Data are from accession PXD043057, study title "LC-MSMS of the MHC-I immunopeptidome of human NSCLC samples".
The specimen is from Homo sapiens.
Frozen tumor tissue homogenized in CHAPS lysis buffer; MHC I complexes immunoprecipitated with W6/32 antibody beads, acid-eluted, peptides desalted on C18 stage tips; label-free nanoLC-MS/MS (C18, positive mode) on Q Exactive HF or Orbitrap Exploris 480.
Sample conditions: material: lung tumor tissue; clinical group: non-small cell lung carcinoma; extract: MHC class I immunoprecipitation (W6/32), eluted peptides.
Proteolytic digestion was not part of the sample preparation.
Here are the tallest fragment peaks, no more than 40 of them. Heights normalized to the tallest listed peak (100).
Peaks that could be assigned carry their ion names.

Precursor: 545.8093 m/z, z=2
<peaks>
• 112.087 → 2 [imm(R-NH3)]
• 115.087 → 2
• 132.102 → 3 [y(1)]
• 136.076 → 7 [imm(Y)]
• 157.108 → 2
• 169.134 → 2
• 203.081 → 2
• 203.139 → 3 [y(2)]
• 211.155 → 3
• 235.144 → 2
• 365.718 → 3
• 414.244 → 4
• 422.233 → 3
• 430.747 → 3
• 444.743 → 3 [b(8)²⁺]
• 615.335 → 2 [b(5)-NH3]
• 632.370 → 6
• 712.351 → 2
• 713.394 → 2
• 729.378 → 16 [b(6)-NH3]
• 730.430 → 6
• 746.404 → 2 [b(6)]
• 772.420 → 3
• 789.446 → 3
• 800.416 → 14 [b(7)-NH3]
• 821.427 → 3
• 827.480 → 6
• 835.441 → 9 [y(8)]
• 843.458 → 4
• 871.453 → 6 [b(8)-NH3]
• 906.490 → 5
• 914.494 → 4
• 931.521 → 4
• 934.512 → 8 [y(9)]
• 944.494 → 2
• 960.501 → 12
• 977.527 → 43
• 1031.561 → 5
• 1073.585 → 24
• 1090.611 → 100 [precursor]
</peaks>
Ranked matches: {"RVYGRNAAAL": 0.99}
Monoisotopic mass: 1089.6043 Da
Mass error: -0.3 ppm
Explained intensity: 52%
Organism: Homo sapiens
Precursor neutral mass: 1089.604 Da
Order taken from the database: Y3-N6